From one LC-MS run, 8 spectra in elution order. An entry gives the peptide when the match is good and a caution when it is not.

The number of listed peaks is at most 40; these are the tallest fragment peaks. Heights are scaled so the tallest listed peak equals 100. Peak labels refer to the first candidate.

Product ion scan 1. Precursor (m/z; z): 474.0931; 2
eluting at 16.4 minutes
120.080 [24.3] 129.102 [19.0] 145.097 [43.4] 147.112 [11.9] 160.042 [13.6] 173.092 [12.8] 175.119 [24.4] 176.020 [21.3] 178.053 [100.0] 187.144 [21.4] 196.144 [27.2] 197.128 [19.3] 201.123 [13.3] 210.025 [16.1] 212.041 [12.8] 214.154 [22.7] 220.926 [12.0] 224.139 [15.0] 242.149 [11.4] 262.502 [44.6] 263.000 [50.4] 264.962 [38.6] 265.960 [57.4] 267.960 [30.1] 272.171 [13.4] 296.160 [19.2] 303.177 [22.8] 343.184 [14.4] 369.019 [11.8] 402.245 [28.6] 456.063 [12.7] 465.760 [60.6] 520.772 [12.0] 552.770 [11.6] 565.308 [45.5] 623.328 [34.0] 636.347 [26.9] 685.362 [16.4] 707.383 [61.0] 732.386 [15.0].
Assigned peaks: none
Peptide call: no reliable match

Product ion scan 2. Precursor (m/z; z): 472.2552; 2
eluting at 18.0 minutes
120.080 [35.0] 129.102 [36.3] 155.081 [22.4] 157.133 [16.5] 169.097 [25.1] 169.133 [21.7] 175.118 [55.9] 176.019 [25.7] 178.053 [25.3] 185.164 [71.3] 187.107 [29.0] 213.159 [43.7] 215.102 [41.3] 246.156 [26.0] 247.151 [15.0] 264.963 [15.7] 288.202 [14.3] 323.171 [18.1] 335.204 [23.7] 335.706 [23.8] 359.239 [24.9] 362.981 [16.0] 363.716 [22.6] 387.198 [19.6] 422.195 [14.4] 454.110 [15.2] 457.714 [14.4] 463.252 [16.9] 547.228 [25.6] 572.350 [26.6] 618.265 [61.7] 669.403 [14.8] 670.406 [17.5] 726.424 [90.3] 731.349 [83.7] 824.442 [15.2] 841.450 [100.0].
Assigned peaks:
175.118 y1
185.164 a2
213.159 b2
387.198 y3
463.252 p-H2O++
547.228 y4
618.265 y5
731.349 y6
Peptide call: LVIAC(+57.02)PDR
Match probability: 90%
Other contenders: none in contention
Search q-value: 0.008

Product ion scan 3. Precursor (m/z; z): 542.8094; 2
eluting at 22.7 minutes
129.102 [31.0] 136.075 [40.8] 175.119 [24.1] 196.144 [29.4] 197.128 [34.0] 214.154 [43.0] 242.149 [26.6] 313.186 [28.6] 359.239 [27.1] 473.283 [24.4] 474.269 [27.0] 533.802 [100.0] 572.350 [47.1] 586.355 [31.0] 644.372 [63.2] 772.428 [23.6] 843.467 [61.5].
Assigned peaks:
175.119 y1
214.154 a2
242.149 b2
313.186 b3
359.239 y3
474.269 y4
533.802 p-H2O++
644.372 y6
772.428 y7
843.467 y8
Peptide call: QLAQGLDALR
Match probability: 98%
Other contenders: none in contention
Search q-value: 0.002

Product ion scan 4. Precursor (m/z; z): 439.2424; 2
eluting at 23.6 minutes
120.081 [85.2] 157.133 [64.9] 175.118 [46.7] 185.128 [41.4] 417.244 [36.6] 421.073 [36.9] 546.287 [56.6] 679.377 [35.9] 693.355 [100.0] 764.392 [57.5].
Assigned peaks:
120.081 imm. F
157.133 a2
175.118 y1
185.128 b2
417.244 y3
546.287 y4
693.355 y5
764.392 y6
Peptide call: LAFEIER
Match probability: 90%
Other contenders: none in contention
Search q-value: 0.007

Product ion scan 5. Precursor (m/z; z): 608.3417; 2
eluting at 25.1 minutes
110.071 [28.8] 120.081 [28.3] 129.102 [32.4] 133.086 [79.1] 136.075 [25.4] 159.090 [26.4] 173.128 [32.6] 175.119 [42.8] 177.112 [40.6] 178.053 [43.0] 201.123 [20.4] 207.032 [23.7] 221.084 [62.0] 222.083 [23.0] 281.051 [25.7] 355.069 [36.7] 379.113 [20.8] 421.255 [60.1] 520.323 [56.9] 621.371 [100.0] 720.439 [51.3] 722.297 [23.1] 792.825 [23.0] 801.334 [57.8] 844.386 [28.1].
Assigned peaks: none
Peptide call: no peptide assigned
Some peaks fit a peptide that may have been co-isolated: M(+15.99)C(+57.02)ATGHRPIC(+57.02)QDTGIVTVFVR (4+, m/z 609.30): y1 175.119, b3 379.113, y3 421.255, y4 520.323, y5 621.371, y6 720.439

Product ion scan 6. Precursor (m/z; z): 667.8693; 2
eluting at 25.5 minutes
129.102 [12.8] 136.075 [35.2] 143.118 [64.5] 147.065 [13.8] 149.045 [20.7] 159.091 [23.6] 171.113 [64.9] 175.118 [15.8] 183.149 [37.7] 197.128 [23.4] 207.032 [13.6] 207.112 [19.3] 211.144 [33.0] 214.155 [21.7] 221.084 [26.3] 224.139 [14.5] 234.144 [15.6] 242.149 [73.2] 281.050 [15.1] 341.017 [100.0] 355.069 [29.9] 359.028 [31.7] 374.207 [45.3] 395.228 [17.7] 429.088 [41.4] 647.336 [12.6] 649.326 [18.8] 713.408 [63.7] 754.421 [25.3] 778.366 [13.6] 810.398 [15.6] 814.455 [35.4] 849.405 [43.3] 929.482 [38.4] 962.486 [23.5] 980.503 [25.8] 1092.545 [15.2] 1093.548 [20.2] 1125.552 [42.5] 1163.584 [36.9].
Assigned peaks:
129.102 y1-H2O
136.075 imm. Y
214.155 a2
224.139 b2-H2O
234.144 y2
242.149 b2
395.228 b4-NH3
647.336 y7
810.398 y8
962.486 y10-H2O
980.503 y10
Peptide call: QLIGLYDAAGVSK
Match probability: 90%
Other contenders: none in contention
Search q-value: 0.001
Further peaks fit a co-eluting peptide: AVAYDTPVVGWR (2+, m/z 667.35): b2 171.113, y1 175.118, y6 713.408, y7 814.455, y8 929.482, y9 1092.545, y10 1163.584

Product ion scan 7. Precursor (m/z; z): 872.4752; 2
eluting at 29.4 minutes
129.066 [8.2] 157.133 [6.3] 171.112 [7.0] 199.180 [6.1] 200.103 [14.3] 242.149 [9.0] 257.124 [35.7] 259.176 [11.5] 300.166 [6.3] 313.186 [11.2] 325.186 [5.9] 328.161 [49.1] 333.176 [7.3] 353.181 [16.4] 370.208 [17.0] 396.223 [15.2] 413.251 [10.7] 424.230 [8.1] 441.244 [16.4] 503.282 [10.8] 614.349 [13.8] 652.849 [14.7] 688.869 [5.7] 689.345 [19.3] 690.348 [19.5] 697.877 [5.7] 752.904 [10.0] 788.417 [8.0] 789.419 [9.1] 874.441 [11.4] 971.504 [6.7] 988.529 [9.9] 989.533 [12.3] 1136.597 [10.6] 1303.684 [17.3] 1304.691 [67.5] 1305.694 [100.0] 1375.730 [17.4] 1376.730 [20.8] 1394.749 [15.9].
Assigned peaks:
171.112 b2
242.149 b3
257.124 internal GAQ
328.161 internal GAQA
333.176 y3
353.181 b4-NH3
370.208 b4
413.251 a5
441.244 b5
503.282 y5
689.345 y7
788.417 y8
971.504 y10-NH3
988.529 y10
989.533 y10 isotope
1303.684 y13
Peptide call: IGAQAPAFSLVGEGLADK
Match probability: 90%
Other contenders: none in contention

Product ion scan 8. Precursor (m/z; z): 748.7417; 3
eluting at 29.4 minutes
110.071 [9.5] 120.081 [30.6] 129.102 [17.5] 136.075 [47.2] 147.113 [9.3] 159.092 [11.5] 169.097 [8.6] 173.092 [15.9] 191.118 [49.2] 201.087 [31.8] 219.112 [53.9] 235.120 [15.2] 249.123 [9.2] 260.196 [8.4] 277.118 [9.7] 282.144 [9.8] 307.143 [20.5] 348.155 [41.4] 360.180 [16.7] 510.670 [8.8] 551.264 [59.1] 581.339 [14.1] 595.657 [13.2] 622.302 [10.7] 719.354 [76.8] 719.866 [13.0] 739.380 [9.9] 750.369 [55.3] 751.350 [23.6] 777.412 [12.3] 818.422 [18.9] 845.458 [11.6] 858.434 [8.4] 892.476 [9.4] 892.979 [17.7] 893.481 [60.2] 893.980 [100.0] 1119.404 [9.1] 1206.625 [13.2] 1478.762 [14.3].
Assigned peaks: none
Peptide call: unassigned

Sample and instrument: Metaproteomic analysis of biological traces recovered from historical garments to identify proteins from humans, microbes and other organisms. Thirteen textile samples were analysed. Conditions of this sample: material: biological traces on historical clothing; extract: SDS-PAGE single band, trypsin digest. The digest was prepared with trypsin. Instrument used: Orbitrap Astral.